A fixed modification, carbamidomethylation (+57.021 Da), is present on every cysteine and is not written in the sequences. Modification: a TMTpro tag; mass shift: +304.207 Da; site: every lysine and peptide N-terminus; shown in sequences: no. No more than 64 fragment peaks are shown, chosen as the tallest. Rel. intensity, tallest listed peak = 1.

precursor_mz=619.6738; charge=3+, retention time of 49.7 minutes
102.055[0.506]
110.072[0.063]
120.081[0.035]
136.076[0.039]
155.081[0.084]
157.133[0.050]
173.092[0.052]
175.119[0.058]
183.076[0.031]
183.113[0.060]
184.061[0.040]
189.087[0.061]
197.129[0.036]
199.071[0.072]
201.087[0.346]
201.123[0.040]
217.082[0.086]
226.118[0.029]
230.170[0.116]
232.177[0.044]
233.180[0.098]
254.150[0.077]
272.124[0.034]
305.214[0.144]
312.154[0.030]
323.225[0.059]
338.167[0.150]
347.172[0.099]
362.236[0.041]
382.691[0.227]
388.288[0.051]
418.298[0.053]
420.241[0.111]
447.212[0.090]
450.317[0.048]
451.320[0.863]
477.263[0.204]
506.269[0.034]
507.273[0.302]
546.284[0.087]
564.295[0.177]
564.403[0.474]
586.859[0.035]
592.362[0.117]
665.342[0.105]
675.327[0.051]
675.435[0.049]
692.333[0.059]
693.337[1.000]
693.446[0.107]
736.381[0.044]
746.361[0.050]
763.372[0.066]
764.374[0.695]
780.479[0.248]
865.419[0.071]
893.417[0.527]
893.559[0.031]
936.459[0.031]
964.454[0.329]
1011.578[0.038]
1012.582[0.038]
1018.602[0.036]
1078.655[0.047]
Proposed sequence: GDSEAEALSEIK
Probability: 0.99
Mods: only the fixed ones
Molecular formula: C67[13C]14H135N15[15N]4O29
Bond coverage: 11 of 11
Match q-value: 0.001
Species: Homo sapiens
Neutral mass: 1856.000 Da
Explained peaks:
102.055[0.506] imm. E
110.072[0.063] ?
120.081[0.035] ?
136.076[0.039] ?
155.081[0.084] ?
157.133[0.050] ?
173.092[0.052] EA-CO internal
175.119[0.058] ?
183.076[0.031] EA-H2O internal
183.113[0.060] LS-H2O internal
184.061[0.040] ?
189.087[0.061] SE-CO internal
197.129[0.036] ?
199.071[0.072] SE-H2O internal
201.087[0.346] EA internal
201.123[0.040] LS internal
217.082[0.086] SE internal
226.118[0.029] ?
230.170[0.116] ?
232.177[0.044] ?
233.180[0.098] ?
254.150[0.077] ?
272.124[0.034] AEA internal
305.214[0.144] tag ion
312.154[0.030] ?
323.225[0.059] ?
338.167[0.150] ?
347.172[0.099] ?
362.236[0.041] b(1)
382.691[0.227] ?
388.288[0.051] ?
418.298[0.053] ?
420.241[0.111] ?
447.212[0.090] ?
450.317[0.048] ?
451.320[0.863] y(1)
477.263[0.204] b(2)
506.269[0.034] ?
507.273[0.302] ?
546.284[0.087] b(3)-H2O
564.295[0.177] b(3)
564.403[0.474] y(2)
586.859[0.035] ?
592.362[0.117] ?
665.342[0.105] a(4)
675.327[0.051] b(4)-H2O
675.435[0.049] y(3)-H2O
692.333[0.059] ?
693.337[1.000] b(4)
693.446[0.107] y(3)
736.381[0.044] a(5)
746.361[0.050] b(5)-H2O
763.372[0.066] ?
764.374[0.695] b(5)
780.479[0.248] y(4)
865.419[0.071] a(6)
893.417[0.527] b(6)
893.559[0.031] y(5)
936.459[0.031] a(7)
964.454[0.329] b(7)
1011.578[0.038] ?
1012.582[0.038] ?
1018.602[0.036] ?
1078.655[0.047] ?

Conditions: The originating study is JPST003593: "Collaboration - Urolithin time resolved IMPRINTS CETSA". The sample under study is from Homo sapiens. Sample details: strain: HEK293; material: cells; fraction: 2. The digesting enzyme was trypsin. Data were collected with HCD fragmentation on Q Exactive.